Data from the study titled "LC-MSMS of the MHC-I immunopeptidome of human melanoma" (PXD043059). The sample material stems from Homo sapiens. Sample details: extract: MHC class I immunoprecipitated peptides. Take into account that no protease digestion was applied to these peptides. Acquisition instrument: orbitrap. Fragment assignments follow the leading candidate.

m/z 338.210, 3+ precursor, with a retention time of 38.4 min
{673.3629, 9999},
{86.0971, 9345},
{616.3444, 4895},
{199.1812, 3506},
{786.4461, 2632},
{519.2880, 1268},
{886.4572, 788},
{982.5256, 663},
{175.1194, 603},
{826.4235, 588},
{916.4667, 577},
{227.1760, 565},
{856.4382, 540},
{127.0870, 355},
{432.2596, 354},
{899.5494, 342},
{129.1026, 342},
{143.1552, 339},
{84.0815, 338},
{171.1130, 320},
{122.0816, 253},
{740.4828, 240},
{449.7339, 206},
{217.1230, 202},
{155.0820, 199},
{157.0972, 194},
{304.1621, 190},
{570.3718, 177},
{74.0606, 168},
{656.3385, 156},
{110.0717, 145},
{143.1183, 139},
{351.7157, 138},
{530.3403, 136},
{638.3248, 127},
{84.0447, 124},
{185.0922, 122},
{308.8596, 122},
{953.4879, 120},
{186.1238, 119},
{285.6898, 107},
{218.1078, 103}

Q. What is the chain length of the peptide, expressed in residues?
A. Its length is 9 residues.

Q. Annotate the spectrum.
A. 673.3629 y6, 86.0971 imm L/I, 616.3444 y5, 199.1812 a2, 786.4461 y7, 519.2880 y4, 175.1194 y1, 227.1760 b2, 127.0870 int. GP-CO, 432.2596 y3, 84.0815 imm K-NH3, 171.1130 int. IG, 155.0820 int. GP, 157.0972 int. PS-CO, 304.1621 y2, 656.3385 y6-NH3, 143.1183 int. IG-CO, 84.0447 imm E-H2O, 185.0922 int. PS

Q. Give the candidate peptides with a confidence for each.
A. LIIGPSKER (confidence 0.99)

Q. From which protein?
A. La-related protein 4B (LARP4B, Q92615), residues 557 to 565.